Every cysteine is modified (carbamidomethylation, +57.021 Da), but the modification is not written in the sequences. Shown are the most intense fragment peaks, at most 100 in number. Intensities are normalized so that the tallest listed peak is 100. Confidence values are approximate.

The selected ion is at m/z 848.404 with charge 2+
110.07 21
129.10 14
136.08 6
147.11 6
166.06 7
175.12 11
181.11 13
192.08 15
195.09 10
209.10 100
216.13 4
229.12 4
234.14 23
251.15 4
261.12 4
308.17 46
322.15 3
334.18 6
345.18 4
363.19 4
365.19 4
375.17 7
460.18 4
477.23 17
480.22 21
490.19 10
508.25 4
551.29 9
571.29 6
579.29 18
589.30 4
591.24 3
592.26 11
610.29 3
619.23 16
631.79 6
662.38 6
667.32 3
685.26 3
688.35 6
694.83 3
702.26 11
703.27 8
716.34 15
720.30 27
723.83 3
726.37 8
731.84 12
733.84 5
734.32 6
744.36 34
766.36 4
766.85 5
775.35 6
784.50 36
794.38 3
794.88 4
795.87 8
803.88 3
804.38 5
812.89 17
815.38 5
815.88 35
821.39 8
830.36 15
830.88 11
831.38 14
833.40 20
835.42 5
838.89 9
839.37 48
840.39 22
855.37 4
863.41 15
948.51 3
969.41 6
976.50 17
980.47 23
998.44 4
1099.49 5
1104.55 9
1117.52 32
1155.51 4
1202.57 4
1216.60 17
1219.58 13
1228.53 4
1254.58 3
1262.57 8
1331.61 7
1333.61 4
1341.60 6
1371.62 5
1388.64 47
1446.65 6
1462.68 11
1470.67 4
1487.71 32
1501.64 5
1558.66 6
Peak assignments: 147.11 [y1 +K], 234.14 [y2 +S], 363.19 [y3 +E], 477.23 [y4 +N], 592.26 [y5 +D], 833.40 [y7 +IQ], 980.47 [y8 +F], 1117.52 [y9 +H], 1216.60 [y10 +V], 1331.61 [y11 +D], 1388.64 [y12 +G], 694.83 [y12^2], 1487.71 [y13 +V], 744.36 [y13^2], 812.89 [y14^2 +H], 209.10 [b2 +AH], 308.17 [b3 +V], 365.19 [b4 +G], 480.22 [b5 +D], 579.29 [b6 +V], 716.34 [b7 +H], 863.41 [b8 +F], 976.50 [b9 +I], 1104.55 [b10 +Q], 1219.58 [b11 +D], 610.29 [b11^2], 1333.61 [b12 +N], 667.32 [b12^2], 1462.68 [b13 +E], 731.84 [b13^2], 775.35 [b14^2 +S], 129.10 [y1-18], 216.13 [y2-18], 345.18 [y3-18], 815.38 [y7-18], 1371.62 [y12-17], 1470.67 [y13-17], 803.88 [y14-18^2], 804.38 [y14-17^2], 181.11 [a2], 551.29 [a6], 688.35 [a7], 835.42 [a8], 948.51 [a9], 110.07 [imm(H)]
Peptide: AHVGDVHFIQDNESK - near certain, 99%
PTMs: none
Chemical formula: C73H110N22O25
Matched intensity: 59%
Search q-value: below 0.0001
Protein match: dTDP-4-dehydrorhamnose 3,5-epimerase (rfbC, A0AAQ0LPM2)
Position in protein: 37-51
Species: Bacteroides intestinalis

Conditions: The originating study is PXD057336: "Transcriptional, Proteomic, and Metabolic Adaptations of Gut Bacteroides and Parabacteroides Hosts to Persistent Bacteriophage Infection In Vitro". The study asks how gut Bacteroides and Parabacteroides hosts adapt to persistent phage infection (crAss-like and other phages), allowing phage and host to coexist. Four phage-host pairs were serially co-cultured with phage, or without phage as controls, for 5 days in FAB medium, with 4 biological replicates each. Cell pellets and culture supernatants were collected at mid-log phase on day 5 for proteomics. Digestion: trypsin. Note that the data were acquired on Orbitrap Exploris 480 with HCD fragmentation.